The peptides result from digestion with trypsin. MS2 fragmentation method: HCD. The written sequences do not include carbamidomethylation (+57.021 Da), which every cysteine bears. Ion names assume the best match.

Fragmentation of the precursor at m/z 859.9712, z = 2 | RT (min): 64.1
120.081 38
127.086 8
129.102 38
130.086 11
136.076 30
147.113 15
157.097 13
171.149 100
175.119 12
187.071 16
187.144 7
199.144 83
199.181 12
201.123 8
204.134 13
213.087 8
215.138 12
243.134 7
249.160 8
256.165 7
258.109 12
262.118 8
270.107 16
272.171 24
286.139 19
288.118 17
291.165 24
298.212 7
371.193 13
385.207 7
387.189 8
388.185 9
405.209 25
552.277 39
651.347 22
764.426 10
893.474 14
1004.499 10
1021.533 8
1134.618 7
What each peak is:
120.081 → F immonium
129.102 → y1-H2O
130.086 → y1-NH3
147.113 → y1
157.097 → VG internal
171.149 → a2
187.071 → GE internal
187.144 → TL-CO internal
199.144 → b2
204.134 → y2
215.138 → TL internal
243.134 → EI internal
256.165 → VVG internal
258.109 → QE internal
262.118 → FN internal
270.107 → GET-H2O internal
286.139 → VGE internal
288.118 → GET internal
291.165 → y3
298.212 → b3
371.193 → LQE internal
385.207 → VVGE internal
387.189 → VGET internal
388.185 → y4-NH3
405.209 → y4
552.277 → y5
651.347 → y6
764.426 → y7
893.474 → y8
1004.499 → y9-NH3
1021.533 → y9
1134.618 → y10
Top hit: VVVGETLQEIVFNSGK [secure, 99%]
Modifications: none
Elemental formula: C77H127N19O25
Theoretical neutral mass: 1717.9251 Da
Bond coverage: 12 of 15
Precursor neutral mass: 1717.928 Da
Residues the ladder does not order: G4-T6